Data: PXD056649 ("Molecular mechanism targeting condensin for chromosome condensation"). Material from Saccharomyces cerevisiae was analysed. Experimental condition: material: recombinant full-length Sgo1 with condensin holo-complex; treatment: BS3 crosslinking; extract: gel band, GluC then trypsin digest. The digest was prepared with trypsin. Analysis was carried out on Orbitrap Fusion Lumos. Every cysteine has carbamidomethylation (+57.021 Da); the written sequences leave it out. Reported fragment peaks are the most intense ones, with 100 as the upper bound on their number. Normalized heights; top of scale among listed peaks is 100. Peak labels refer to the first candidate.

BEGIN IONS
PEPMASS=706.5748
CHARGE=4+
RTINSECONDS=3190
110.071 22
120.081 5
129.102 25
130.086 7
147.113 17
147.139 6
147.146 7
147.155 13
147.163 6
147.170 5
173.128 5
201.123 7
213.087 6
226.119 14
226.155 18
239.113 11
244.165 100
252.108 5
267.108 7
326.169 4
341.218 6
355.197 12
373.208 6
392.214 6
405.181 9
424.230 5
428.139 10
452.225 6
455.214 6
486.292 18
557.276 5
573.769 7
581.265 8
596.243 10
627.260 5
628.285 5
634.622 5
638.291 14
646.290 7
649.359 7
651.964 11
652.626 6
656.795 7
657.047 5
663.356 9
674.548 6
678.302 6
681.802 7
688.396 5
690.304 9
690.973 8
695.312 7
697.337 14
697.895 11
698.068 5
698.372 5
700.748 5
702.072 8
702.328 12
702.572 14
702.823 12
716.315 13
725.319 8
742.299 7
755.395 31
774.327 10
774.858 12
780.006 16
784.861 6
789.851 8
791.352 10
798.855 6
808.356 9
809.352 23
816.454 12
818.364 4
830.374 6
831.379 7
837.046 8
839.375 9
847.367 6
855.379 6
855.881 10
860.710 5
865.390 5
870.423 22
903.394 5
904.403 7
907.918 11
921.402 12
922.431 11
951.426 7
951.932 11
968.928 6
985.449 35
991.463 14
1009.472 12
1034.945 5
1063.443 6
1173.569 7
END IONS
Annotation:
m/z 147.113: y1 +K
m/z 244.165: y2 +P
m/z 373.208: y3 +E
m/z 486.292: y4 +L
m/z 698.372: y6 +PD
m/z 755.395: y7 +G
m/z 870.423: y8 +D
m/z 985.449: y9 +D
m/z 557.276: y10²⁺ +K
m/z 774.858: y14²⁺
m/z 839.375: y15²⁺ +E
m/z 907.918: y16²⁺ +H
m/z 951.426: y17²⁺ +S
m/z 634.622: y17³⁺
m/z 791.352: y21³⁺
m/z 837.046: y22³⁺ +H
m/z 678.302: y24⁴⁺ +SN
m/z 201.123: b2 +LS
m/z 452.225: b4 +NH
m/z 581.265: b5 +E
m/z 695.312: b6 +N
m/z 809.352: b7 +N
m/z 405.181: b7²⁺
m/z 922.431: b8 +L
m/z 1009.472: b9 +S
m/z 573.769: b10²⁺ +H
m/z 638.291: b11²⁺ +E
m/z 681.802: b12²⁺ +S
m/z 725.319: b13²⁺ +S
m/z 798.855: b14²⁺ +F
m/z 855.881: b15²⁺ +N
m/z 651.964: b17³⁺ +KD
m/z 1034.945: b18²⁺ +D
m/z 690.304: b18³⁺
m/z 780.006: b21³⁺ +GPD
m/z 860.710: b23³⁺ +LE
m/z 129.102: y1-H2O
m/z 130.086: y1-NH3
m/z 226.155: y2-H2O
m/z 355.197: y3-H2O
m/z 830.374: y15-H2O²⁺
m/z 991.463: b9-H2O
m/z 716.315: b13-H2O²⁺
m/z 789.851: b14-H2O²⁺
m/z 847.367: b15-NH3²⁺
m/z 968.928: b17-NH3²⁺
m/z 173.128: a2
m/z 424.230: a4
m/z 702.072: prec-H2O⁴⁺
m/z 702.328: prec-NH3⁴⁺
m/z 213.087: internal PD
m/z 239.113: internal HE-CO
m/z 252.108: internal NH
m/z 267.108: internal HE
m/z 326.169: internal PDL
m/z 455.214: internal PDLE
m/z 110.071: immonium H
m/z 120.081: immonium F
m/z 702.572: prec-NH3⁴⁺ M+1
m/z 702.823: prec-NH3⁴⁺ M+2
m/z 951.932: y17²⁺ M+1
Suggested sequence: LSNHENNLSHESSFNKDDGPDLEPK (99%)
Mods: none | Molecular formula: C118H179N35O46 | Error: -1.5 ppm | Intensity explained: 72% | Bond coverage: 23 of 24 | Observed mass: 2822.270 Da | Order not shown by the fragments: P20-D21